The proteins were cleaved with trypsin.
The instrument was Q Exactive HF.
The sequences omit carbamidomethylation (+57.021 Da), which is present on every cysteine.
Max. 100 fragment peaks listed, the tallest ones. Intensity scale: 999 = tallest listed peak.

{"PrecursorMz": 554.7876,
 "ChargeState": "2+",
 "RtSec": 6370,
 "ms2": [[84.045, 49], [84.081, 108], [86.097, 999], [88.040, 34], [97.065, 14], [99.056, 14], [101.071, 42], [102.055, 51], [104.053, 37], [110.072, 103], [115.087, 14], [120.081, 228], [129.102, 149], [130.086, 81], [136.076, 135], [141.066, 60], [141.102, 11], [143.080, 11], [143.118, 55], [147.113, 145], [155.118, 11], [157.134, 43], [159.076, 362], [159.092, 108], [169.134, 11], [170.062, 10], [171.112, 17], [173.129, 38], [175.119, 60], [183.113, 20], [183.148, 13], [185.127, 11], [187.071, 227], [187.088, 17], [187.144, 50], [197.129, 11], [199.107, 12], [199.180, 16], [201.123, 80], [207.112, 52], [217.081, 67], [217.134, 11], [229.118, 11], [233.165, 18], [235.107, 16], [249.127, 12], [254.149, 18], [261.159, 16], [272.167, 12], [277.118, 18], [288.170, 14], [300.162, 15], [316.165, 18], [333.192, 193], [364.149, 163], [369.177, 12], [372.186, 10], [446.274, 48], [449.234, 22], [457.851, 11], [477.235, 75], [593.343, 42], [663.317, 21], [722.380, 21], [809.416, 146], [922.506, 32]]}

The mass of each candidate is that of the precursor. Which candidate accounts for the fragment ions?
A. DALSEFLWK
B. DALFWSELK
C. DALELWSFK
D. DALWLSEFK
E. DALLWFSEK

Candidate A. b and y ions matched to peaks: 8 for A, 4 for B, 4 for C, 4 for D and 4 for E.

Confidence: very strong
Fragment assignments:
- imm. E-H2O, 84.045
- imm. K-NH3, 84.081
- imm. L/I, 86.097
- a1, 88.040
- imm. E, 102.055
- imm. F, 120.081
- y1-H2O, 129.102
- y1-NH3, 130.086
- y1, 147.113
- int(AL-CO), 157.134
- a2, 159.076
- imm. W, 159.092
- int(LS-CO), 173.129
- int(LS-H2O), 183.113
- int(AL), 185.127
- b2, 187.071
- int(LS), 201.123
- int(SE), 217.081
- int(FL-CO), 233.165
- int(FL), 261.159
- int(EF), 277.118
- y2-NH3, 316.165
- y2, 333.192
- int(SEF), 364.149
- b4-H2O, 369.177
- y3, 446.274
- int(LSEF), 477.235
- y4, 593.343
- y5, 722.380
- y6, 809.416
- y7, 922.506